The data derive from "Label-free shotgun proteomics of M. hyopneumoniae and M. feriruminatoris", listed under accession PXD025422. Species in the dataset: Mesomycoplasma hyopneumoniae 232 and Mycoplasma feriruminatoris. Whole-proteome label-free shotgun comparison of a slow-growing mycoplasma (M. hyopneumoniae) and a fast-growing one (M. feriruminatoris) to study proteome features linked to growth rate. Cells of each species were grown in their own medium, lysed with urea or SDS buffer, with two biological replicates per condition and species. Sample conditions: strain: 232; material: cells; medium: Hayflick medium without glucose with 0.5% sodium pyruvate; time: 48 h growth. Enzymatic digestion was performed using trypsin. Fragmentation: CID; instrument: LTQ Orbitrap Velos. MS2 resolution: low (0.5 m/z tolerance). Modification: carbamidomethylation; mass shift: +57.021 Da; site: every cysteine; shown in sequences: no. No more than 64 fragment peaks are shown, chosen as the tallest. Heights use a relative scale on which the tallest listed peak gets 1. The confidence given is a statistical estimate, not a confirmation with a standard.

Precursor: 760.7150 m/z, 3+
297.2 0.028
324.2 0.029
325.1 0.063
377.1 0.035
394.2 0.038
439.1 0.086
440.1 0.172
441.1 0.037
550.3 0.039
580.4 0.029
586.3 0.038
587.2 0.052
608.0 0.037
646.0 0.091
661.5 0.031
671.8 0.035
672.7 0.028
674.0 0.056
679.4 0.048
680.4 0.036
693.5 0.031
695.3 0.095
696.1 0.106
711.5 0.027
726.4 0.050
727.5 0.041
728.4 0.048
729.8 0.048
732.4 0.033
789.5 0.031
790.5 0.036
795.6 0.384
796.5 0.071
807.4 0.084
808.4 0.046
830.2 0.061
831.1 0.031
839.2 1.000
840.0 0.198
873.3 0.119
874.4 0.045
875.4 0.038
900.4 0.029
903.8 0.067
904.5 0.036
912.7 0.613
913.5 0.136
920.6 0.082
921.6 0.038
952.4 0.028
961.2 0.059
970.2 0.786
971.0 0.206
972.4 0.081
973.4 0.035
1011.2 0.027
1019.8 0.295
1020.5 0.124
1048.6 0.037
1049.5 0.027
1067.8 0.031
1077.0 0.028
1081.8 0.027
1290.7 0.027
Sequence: QNVDFSAEVNQQIQEFQKK - 99%
Modified residues: none
Calculated monoisotopic mass: 2279.1182 Da
Error: +2.2 ppm
Share of listed intensity explained: 69%
Bond coverage: 12 of 18
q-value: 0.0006
Taxon: Mesomycoplasma hyopneumoniae
Precursor neutral mass: 2279.123 Da
Residues the ladder does not order: Q1-N2, A7-E8, N10-Q11, F16-K19
Peak identities:
b3-H2O+: 324.2
b3-NH3+: 325.1
b4-H2O+: 439.1
b4-NH3+: 440.1
b4-NH3+ isotope: 441.1
y4+: 550.3
b5-H2O+: 586.3
b5-NH3+: 587.2
y10++: 646.0
y5+: 679.4
y11++: 695.3
y6-H2O+: 789.5
y13++: 795.6
y6+: 807.4
y6+ isotope: 808.4
y14++: 839.2
b8-H2O+: 873.3
y15++: 912.7
y7+: 920.6
y7+ isotope: 921.6
y16++: 970.2
b9-H2O+: 972.4
b9-H2O+ isotope: 973.4
y17++: 1019.8
y8+: 1048.6
y8+ isotope: 1049.5
y10+: 1290.7